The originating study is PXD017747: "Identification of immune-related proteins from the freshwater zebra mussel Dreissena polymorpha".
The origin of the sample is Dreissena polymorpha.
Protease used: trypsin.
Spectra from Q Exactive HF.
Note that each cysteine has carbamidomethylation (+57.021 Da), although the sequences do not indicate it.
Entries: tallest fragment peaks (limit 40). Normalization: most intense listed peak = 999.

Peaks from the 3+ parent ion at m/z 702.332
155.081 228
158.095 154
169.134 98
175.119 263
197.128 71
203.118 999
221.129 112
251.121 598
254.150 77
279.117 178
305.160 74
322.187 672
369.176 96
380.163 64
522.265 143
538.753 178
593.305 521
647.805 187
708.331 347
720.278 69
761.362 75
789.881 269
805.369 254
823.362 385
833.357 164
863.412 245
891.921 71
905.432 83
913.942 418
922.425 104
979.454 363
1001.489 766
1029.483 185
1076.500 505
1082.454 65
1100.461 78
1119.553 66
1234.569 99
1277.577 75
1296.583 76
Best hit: no confident match
Precursor neutral mass: 2103.974 Da